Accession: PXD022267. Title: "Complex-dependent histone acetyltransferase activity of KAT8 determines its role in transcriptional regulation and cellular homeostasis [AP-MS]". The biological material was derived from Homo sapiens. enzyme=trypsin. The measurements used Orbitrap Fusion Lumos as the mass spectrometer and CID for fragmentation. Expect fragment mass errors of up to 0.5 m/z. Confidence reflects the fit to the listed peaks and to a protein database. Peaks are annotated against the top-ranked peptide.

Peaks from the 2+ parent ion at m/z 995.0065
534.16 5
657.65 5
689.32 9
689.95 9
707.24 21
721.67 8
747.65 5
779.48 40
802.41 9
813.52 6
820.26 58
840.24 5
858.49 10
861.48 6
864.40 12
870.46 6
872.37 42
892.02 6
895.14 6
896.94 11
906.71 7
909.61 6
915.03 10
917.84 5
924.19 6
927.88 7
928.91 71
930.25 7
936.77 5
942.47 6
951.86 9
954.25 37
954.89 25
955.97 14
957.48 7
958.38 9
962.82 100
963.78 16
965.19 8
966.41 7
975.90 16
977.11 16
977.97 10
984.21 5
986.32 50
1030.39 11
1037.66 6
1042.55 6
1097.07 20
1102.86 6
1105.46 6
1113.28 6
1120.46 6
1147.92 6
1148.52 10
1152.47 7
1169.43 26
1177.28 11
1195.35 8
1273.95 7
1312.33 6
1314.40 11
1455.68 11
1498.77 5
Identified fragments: 689.32 [b4-H2O] | 707.24 [b4] | 721.67 [b10^2] | 779.48 [b11^2] | 802.41 [b5-H2O] | 820.26 [b5] | 872.37 [b12^2] | 928.91 [b13^2] | 1030.39 [b7] | 1152.47 [y9-NH3] | 1169.43 [y9] | 1177.28 [b8] | 1314.40 [b9]
Candidate: [TMTpro]-SVSELPIM[Oxidation]HQDWLN (99%)
PTMs: a TMTpro tag on the N-terminus and oxidation on M8 | Monoisotopic mass: 1987.9998 Da | Precursor mass error: -0.7 ppm | Share of listed intensity explained: 36% | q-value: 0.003 | Neutral mass: 1987.998 Da